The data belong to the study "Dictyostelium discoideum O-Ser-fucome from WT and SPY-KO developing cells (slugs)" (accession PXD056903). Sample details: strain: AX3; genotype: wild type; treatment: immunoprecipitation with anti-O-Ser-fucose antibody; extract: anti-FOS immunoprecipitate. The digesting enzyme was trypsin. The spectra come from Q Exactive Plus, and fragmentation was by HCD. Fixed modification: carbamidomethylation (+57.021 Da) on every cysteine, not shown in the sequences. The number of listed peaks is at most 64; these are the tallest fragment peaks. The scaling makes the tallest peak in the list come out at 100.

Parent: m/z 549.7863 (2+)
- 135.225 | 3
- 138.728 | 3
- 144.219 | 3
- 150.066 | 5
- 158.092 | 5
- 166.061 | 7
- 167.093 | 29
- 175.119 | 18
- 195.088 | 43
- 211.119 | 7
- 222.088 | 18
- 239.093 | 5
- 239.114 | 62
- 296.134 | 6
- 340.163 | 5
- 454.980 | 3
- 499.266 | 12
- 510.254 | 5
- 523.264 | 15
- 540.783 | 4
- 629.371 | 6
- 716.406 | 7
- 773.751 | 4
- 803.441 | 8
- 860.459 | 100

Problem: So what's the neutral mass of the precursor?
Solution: (m/z − 1.00728) × 2 = 1097.558 Da.

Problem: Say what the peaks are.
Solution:
y1	175.119
y6	629.371
y7	716.406
y8	803.441
y9	860.459
y10++	499.266
b2	239.114
b3	296.134
y1-NH3	158.092
a2	211.119
parent-H2O++	540.783
int(HG-CO)	167.093
int(HG)	195.088

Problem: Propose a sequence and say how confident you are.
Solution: THGSSGVVQAR
Estimated confidence: near certain

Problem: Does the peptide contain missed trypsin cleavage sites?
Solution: None.

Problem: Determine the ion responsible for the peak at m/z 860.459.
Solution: The m/z 860.459 peak is y9, meaning the last 9 residues (GSSGVVQAR), charge 1+.